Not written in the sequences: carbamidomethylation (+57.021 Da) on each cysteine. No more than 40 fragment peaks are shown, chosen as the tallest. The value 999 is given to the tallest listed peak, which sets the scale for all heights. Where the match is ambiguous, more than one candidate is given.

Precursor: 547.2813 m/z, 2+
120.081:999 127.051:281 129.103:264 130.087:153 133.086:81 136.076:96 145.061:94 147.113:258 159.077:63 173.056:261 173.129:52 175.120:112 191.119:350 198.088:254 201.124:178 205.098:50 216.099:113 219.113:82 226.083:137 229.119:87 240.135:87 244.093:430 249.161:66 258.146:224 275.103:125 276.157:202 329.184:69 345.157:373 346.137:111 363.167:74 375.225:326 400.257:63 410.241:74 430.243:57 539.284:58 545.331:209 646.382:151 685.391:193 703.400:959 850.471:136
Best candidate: GDAFGTGIVEK
How sure: 0.99
Alternatives: none
Formula: C48H76N12O17 | Mass error: +2.7 ppm | Intensity explained: 76% | Protein match: Excitatory amino acid transporter 3 (SLC1A1, P43005) | Organism: Homo sapiens | Precursor neutral mass: 1092.548 Da
Peak labels:
120.081 999 F immonium
127.051 281 unassigned
129.103 264 y1-H2O
130.087 153 y1-NH3
133.086 81 unassigned
136.076 96 unassigned
145.061 94 a2
147.113 258 y1
159.077 63 GT internal
173.056 261 b2
173.129 52 unassigned
175.120 112 unassigned
191.119 350 AF-CO internal
198.088 254 unassigned
201.124 178 VE-CO internal
205.098 50 FG internal
216.099 113 a3
219.113 82 AF internal
226.083 137 b3-H2O
229.119 87 VE internal
240.135 87 unassigned
244.093 430 b3
249.161 66 unassigned
258.146 224 y2-H2O
275.103 125 unassigned
276.157 202 y2
329.184 69 GTGI internal
345.157 373 unassigned
346.137 111 unassigned
363.167 74 FGTG internal
375.225 326 y3
400.257 63 unassigned
410.241 74 unassigned
430.243 57 unassigned
539.284 58 unassigned
545.331 209 y5
646.382 151 y6
685.391 193 y7-H2O
703.400 959 y7
850.471 136 y8

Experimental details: The biological material was derived from Homo sapiens. The fragmentation method was HCD.